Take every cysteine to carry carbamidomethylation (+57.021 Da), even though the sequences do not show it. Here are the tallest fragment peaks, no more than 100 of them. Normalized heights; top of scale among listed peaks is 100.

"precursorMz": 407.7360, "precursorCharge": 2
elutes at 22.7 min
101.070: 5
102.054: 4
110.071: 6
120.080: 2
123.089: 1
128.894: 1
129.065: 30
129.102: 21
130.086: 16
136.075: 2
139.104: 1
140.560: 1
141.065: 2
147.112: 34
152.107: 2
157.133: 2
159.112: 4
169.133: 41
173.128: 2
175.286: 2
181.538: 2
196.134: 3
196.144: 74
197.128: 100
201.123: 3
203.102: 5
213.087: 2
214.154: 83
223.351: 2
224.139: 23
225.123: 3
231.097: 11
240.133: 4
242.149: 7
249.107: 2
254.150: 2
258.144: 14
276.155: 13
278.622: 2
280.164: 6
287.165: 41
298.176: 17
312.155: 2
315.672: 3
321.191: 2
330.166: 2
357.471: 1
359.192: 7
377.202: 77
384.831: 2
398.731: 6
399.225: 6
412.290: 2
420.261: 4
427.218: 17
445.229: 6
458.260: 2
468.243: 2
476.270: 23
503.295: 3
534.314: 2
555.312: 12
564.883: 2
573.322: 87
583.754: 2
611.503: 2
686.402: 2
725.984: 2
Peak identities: 197.128 is int PV; 573.322 is y5+; 214.154 is a2+; 377.202 is y3+; 169.133 is int PV-CO; 287.165 is y5++; 147.112 is y1+; 224.139 is b2-H2O+; 476.270 is y4+; 129.102 is y1-H2O+; 427.218 is int PVTE; 298.176 is int PVT; 130.086 is y1-NH3+; 258.144 is y2-H2O+; 276.155 is y2+; 555.312 is y5-H2O+; 231.097 is int TE; 242.149 is b2+; 359.192 is y3-H2O+; 399.225 is prec-NH3++; 280.164 is int PVT-H2O; 398.731 is prec-H2O++; 203.102 is int TE-CO; 101.070 is a1+; 420.261 is b4-H2O+; 102.054 is immonium E; 201.123 is int VT; 225.123 is b2-NH3+; 458.260 is y4-H2O+; 173.128 is int VT-CO; 330.166 is int VTE; 312.155 is int VTE-H2O; 321.191 is b3-H2O+; 686.402 is y6+; 213.087 is int TE-H2O
Proposed sequence: QIPVTEK 99%
Modified residues: none | Chemical formula: C36H63N9O12 | Calculated mass: 813.4596 Da | Source protein: 5'-Nucleotidase domain protein (Fjoh_3472, A5FE84) | Location: 40-46 | Species: Flavobacterium johnsoniae | Order not shown by the fragments: none

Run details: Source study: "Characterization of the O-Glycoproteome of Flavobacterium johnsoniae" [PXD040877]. Derived from Flavobacterium johnsoniae UW101. Conditions of this sample: strain: UW101; extract: SDS-PAGE gel bands, trypsin digest. Protein cleavage by trypsin. Instrument for these spectra: Orbitrap Fusion Lumos.